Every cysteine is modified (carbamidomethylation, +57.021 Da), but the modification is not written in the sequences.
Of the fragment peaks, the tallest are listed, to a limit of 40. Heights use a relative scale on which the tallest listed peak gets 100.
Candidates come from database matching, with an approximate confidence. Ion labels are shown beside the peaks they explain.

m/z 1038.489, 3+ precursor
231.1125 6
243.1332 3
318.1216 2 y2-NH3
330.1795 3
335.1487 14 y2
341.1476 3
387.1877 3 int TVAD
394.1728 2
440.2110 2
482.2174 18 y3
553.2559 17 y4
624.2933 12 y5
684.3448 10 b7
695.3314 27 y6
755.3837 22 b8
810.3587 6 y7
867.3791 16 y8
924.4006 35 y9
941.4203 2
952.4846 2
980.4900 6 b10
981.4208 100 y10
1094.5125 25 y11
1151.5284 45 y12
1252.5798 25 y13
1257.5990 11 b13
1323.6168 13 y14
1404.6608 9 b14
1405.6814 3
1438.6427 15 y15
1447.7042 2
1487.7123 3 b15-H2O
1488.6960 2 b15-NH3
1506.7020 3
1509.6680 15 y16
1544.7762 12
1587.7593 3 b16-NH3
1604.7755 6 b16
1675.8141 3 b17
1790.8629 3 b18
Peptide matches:
- AAGFTVHAPQGGYFTVADATGLGGGDAAAFCR 99%
Molecular formula: C137H201N39O43S
Explained intensity: 92%
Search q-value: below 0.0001
Stretches of unproven order: A1-H7, P9-Q10, G11-Y13, T15-V16, C31-R32

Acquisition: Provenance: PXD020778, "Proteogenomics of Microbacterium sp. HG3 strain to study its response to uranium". The sample analysed here came from Microbacterium sp. Recorded for this sample: strain: HG3. Peptides were produced with trypsin as the protease. Data were collected on Q Exactive HF.